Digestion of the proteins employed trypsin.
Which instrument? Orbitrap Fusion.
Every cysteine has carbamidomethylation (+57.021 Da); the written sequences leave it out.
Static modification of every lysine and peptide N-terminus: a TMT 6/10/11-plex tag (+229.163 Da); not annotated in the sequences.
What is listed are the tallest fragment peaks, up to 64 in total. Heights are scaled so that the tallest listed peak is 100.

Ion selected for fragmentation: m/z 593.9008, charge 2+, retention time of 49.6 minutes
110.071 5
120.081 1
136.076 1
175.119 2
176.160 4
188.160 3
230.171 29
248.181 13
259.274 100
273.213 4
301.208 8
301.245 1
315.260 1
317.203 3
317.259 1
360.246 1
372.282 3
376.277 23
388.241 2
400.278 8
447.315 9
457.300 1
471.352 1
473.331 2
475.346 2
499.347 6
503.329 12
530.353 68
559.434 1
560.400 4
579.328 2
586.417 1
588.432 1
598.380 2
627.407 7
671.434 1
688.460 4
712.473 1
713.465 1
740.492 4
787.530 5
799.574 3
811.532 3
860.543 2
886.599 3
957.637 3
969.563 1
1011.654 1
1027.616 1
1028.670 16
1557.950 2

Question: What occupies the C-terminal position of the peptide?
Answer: K, that is, lysine.

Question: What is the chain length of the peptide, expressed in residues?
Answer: Number of residues: 7.

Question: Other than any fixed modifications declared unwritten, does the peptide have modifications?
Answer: No, there is none to report.

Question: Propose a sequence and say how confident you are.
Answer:
- AVVQLAK (prob. 99%)

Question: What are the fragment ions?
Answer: {"376.277": "y1 +K", "447.315": "y2 +A", "560.400": "y3 +L", "688.460": "y4 +Q", "787.530": "y5 +V", "886.599": "y6 +V", "301.208": "b1 +A", "400.278": "b2 +V", "499.347": "b3 +V", "627.407": "b4 +Q", "740.492": "b5 +L", "811.532": "b6 +A", "671.434": "y4-NH3", "273.213": "a1", "372.282": "a2", "471.352": "a3", "230.171": "whole tag"}

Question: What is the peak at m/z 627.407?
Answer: The m/z 627.407 peak is b4, meaning the first 4 residues (AVVQ), charge 1+.

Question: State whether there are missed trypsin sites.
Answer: Zero.

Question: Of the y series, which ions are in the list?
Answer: y1, y2, y3, y4, y5 and y6.